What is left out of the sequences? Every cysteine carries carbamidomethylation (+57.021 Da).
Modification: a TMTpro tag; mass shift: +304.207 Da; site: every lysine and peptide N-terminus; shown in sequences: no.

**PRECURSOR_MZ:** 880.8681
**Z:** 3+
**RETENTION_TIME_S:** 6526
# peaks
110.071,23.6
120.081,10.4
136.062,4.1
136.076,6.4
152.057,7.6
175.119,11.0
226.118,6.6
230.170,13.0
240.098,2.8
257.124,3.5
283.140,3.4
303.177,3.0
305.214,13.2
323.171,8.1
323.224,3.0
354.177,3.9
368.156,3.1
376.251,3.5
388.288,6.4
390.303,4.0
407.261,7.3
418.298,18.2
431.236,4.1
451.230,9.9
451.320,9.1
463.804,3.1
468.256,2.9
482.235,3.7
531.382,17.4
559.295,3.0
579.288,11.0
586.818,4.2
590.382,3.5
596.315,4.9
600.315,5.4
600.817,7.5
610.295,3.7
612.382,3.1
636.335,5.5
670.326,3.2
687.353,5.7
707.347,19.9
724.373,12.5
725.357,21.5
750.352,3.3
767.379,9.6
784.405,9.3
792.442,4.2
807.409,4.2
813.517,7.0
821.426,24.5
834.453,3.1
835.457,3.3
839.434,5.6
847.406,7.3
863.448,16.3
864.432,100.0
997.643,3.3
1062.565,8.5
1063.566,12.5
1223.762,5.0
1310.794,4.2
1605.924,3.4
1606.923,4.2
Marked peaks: 451.320: y(1) +K, 1223.762: y(5), 612.382: y(5) 2+, 1310.794: y(6) +S, 418.298: b(1) +L, 531.382: b(2) +L, 813.517: b(5) +PQG, 997.643: b(7) +LA, 390.303: a(1), 136.076: immonium Y, 305.214: tag ion
Suggested sequence: LLPQGLAVYASPENKK (probable)
PTMs: only the fixed ones; Calculated mass: 2639.5832 Da; Mass error: -0.3 ppm; Intensity explained: 16%; Cleavages seen: 7 of 15; Taxon: Homo sapiens; Residues whose order the peaks leave open: P3-G5, L6-A7, V8-A10, P12-K15

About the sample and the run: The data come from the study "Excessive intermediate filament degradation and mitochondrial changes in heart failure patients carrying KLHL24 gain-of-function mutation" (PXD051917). Derived from Homo sapiens. The peptides come from proteins digested with trypsin. The instrument was Orbitrap Exploris 480, and the fragmentation method was HCD.